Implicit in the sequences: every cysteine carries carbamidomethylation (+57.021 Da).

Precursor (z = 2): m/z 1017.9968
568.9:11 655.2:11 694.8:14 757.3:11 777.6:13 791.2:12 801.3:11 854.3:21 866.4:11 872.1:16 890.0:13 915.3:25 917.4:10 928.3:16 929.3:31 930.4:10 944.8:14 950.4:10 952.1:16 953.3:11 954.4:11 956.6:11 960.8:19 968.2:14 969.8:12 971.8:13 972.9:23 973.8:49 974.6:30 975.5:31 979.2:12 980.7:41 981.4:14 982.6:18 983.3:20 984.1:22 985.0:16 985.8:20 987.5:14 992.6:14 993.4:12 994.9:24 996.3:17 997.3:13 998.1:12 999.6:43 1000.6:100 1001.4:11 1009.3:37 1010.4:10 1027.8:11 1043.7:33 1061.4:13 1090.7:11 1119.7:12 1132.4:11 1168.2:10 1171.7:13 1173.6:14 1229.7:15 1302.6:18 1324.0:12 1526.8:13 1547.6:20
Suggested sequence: KMNDSNSSGAGGPVKITESR (fairly high)
Error: -0.5 ppm
Bond coverage: 4 of 19
From protein: Ras-related protein Rab-8B (Rab8b, P61028)
Organism: Mus musculus
Fragment ions: y8 = 929.3, y8 13C = 930.4, prec-H2O++ = 1009.3, y10 = 1043.7, y12 = 1171.7, b14 = 1302.6, b16-NH3 = 1526.8

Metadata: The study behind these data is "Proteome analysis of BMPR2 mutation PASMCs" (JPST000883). The material is from Mus musculus. The sample: material: pulmonary artery smooth muscle cells; genotype: BMPR2 mutant, PERK conditional knockout; treatment: hypoxia. Cleavage enzyme: trypsin. Spectra were acquired on Orbitrap Fusion ETD. Expect fragment mass errors of up to 0.5 m/z.